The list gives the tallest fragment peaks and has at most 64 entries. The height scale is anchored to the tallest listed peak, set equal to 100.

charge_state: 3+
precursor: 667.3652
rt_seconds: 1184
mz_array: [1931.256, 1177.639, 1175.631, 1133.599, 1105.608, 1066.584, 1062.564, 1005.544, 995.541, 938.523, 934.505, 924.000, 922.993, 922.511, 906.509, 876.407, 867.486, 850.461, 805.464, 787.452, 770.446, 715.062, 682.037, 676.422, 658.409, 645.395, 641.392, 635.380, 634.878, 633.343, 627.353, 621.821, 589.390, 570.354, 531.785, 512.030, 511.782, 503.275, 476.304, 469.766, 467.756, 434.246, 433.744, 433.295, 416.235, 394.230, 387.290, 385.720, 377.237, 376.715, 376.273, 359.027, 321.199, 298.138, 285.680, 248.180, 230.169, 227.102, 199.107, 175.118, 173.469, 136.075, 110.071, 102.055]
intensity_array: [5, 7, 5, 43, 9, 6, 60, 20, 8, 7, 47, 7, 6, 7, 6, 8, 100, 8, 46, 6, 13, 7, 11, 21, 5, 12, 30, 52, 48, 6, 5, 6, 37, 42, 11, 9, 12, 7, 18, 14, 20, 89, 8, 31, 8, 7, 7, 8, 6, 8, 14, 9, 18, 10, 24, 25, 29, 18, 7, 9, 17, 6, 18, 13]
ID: (+229.16)-FVLSEEAGAPEAH(+57.02)K(+229.16)
Match confidence: 0.90
Modifications: a TMT 6/10/11-plex tag on the N-terminus, carbamidomethylation on H13 and a TMT 6/10/11-plex tag on K14
Elemental formula: C84[13C]8H144N20[15N]2O27
Monoisotopic mass: 1999.0780 Da
Matched intensity: 67%
Bond coverage: 13 of 13
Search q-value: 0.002
Protein match: 2-nitropropane dioxygenase-like protein (CTHT_0038630, G0S8M6)
Taxon: Chaetomium thermophilum
Precursor neutral mass: 1999.074 Da
Order taken from the database: none
Annotated peaks:
  867.486 y5
  434.246 y5++
  1062.564 b8
  934.505 b6
  805.464 b5
  1133.599 b9
  570.354 y2
  589.390 b3
  641.392 y3
  230.169 cleaved tag
  285.680 y2++
  676.422 b4
  1005.544 b7
  321.199 y3++
  227.102 internal PE
  476.304 b2
  110.071 Imm-H
  469.766 y6++
  376.273 y1
  102.055 Imm-E
  298.138 internal APE
  1105.608 a9
  850.461 y5-NH3
  995.541 y7
  385.720 y4++
  376.715 y4-H2O++
  199.107 internal PE-CO
  938.523 y6
  1066.584 y8
  377.237 b1
  906.509 a6
  787.452 b5-H2O
  658.409 b4-H2O

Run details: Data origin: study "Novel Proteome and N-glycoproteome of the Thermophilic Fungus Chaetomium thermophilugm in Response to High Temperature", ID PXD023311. Origin (species): Thermochaetoides thermophila. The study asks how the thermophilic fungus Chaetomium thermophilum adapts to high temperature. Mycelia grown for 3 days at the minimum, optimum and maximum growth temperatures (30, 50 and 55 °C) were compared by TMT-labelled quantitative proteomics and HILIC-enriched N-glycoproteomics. The sample: strain: CGMCC 3.17990; material: mycelium; medium: CCM medium; time: 3 days growth; temperature: 30, 50 and 55 °C mixed in one TMT set; fraction: 11. Protein digestion was performed with trypsin. Measured on Q Exactive Plus (HCD).